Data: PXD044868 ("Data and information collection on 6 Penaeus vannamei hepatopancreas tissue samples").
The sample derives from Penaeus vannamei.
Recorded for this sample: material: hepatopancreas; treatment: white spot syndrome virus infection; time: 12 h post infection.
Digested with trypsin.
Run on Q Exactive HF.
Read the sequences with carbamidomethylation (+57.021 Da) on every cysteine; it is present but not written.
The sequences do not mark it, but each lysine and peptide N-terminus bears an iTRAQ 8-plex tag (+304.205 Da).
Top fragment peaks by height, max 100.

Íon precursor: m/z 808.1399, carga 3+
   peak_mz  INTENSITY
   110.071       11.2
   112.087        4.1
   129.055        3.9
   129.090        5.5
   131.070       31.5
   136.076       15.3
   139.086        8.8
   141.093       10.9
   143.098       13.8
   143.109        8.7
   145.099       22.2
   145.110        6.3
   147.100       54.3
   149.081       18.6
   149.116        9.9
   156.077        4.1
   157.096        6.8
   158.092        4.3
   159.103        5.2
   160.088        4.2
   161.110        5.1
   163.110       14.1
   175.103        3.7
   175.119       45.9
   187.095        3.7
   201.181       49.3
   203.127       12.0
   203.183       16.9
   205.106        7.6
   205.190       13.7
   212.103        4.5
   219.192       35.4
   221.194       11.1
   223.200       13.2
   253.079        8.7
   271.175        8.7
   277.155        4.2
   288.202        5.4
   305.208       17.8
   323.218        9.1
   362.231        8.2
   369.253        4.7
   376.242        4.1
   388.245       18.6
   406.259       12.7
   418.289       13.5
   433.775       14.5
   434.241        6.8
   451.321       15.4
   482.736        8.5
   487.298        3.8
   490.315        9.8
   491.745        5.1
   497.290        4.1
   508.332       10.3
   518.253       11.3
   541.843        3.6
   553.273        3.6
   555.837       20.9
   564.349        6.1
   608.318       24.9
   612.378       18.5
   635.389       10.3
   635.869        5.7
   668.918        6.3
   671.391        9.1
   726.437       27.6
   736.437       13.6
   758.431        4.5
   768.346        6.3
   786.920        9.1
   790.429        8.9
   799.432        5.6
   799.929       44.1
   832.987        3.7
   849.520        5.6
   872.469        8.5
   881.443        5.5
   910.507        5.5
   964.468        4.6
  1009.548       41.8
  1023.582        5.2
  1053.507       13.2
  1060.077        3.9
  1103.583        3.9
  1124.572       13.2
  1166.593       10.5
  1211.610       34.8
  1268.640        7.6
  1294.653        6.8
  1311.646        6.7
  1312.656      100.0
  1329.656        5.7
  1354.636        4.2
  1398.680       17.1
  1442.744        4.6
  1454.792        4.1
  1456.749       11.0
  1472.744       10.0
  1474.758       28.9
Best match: KEIMLLDVNSYGK
P(correct): 0.90
Modifications: only the fixed ones | Theoretical neutral mass: 2421.4069 Da | Mass error: -3.7 ppm | Intensity explained: 14% | Protein: Gamma-interferon-inducible lysosomal thiol reductase (C7M84_018780, A0A423SGN1) | Precursor neutral mass: 2421.398 Da | Termini: one end was not made by the enzyme
Matched peaks: 508.33 is y(2); 671.39 is y(3); 758.43 is y(4); 872.47 is y(5); 369.25 is b(1) 2+; 433.78 is b(2) 2+; 490.32 is b(3) 2+; 555.84 is b(4) 2+; 612.38 is b(5) 2+; 668.92 is b(6) 2+; 726.44 is b(7) 2+; 832.99 is b(9) 2+; 849.52 is b(2)-NH3; 136.08 is Y immonium; 305.21 is tag ion